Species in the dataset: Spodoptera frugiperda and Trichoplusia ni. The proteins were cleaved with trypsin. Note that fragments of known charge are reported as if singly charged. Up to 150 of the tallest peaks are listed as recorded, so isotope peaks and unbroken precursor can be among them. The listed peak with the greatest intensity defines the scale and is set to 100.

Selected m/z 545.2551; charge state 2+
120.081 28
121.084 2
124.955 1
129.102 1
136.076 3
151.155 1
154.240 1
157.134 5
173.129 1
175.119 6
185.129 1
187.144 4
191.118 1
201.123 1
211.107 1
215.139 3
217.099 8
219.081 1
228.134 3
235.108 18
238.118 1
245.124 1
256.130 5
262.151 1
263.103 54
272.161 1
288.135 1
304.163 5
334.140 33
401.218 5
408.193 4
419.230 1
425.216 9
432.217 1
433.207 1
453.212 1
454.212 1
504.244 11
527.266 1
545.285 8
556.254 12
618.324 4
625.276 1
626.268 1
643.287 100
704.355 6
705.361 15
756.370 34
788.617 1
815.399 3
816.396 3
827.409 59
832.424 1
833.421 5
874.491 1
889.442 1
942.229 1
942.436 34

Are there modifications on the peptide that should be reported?
No, there is none to report.

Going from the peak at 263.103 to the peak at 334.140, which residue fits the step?
Taking the difference yields 71.037, in agreement with alanine (A), residue mass 71.037.

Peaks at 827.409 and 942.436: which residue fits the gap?
Observed difference: 115.027. Matching residue: aspartate (D). Residue mass: 115.027.

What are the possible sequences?
FDAISMYSR
Probability correct: 99%

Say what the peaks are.
y5	643.29
y7	827.41
b2	263.10
y6	756.37
y8	942.44
b3	334.14
immonium F	120.08
a2	235.11
y4	556.25
y3	425.22
y1	175.12
internal AI-28	157.13
y3-17	408.19
immonium Y	136.08
immonium F M+1	121.08
y2-17	245.12
internal AIS	272.16
y2	262.15
internal IS	201.12
y5-18	625.28
internal AI	185.13
internal SM	219.08
internal IS-28	173.13